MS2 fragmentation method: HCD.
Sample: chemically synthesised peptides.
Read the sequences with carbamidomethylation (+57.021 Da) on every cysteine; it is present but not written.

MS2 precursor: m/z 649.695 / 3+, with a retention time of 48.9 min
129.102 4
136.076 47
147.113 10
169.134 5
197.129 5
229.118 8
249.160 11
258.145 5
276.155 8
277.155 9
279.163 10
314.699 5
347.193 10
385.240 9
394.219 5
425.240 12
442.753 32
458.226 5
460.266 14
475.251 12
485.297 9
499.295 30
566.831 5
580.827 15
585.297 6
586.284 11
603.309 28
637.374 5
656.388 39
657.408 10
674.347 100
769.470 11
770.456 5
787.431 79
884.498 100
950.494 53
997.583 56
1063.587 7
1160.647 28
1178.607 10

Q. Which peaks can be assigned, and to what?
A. 129.102 y1-H2O | 136.076 Imm-Y | 147.113 y1 | 169.134 int VP-CO | 197.129 int VP | 229.118 int LD | 249.160 int LY-CO | 258.145 y2-H2O | 276.155 y2 | 277.155 int LY | 279.163 b5 2+ | 347.193 y3 | 385.240 b7 2+ | 394.219 y7 2+ | 425.240 int PVLD | 442.753 b8 2+ | 458.226 y4-NH3 | 460.266 b4 | 475.251 y4 | 499.295 b9 2+ | 580.827 b10 2+ | 585.297 y5-H2O | 586.284 y5-NH3 | 603.309 y5 | 637.374 b11 2+ | 656.388 b6 | 674.347 y6 | 769.470 b7 | 787.431 y7 | 884.498 b8 | 950.494 y8 | 997.583 b9 | 1063.587 y9 | 1160.647 b10 | 1178.607 y10

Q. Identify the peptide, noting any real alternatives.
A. FRGVPVLDLYLAQQAEK (99%)

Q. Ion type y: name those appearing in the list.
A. y1, y2, y3, y4, y5, y6, y7, y8, y9 and y10.

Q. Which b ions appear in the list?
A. b4, b5, b6, b7, b8, b9, b10 and b11.

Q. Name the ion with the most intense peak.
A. Ion y6 is the peak at m/z 674.347: the last 6 residues (AQQAEK), charge 1+.

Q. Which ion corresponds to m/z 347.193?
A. Ion y3 is the peak at m/z 347.193: the last 3 residues (AEK), charge 1+.